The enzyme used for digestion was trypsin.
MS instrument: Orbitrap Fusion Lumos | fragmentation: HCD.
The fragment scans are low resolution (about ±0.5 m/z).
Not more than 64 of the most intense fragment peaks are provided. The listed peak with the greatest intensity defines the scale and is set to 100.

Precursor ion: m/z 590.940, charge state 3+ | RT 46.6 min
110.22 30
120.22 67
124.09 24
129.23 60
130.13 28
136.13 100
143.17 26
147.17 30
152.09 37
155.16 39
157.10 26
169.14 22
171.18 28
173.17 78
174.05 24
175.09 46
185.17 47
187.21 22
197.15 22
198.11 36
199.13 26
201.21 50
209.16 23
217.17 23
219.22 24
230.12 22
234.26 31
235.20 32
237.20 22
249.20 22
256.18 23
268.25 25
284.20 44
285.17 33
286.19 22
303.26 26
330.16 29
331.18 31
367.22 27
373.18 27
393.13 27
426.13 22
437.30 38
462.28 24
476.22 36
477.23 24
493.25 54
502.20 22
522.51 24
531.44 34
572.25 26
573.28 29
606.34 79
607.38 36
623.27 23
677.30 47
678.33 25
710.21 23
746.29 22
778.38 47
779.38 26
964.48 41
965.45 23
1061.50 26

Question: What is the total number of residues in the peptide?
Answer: Residue count: 15.

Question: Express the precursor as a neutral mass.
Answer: 1769.798 Da, i.e. (m/z − 1.00728) × 3.

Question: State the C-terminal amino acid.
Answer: Arginine, R.

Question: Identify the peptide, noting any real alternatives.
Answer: GM(ox)NDYLPGETAIW(kyn)QR - highly likely

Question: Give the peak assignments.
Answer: 136.13 imm. Y, 152.09 y2²⁺, 157.10 y1-H2O, 175.09 y1, 303.26 y2, 493.25 y3, 531.44 y9²⁺, 606.34 y4, 607.38 y4 M+1, 677.30 y5, 678.33 y5 M+1, 710.21 b6, 778.38 y6, 779.38 y6 M+1, 964.48 y8, 965.45 y8 M+1, 1061.50 y9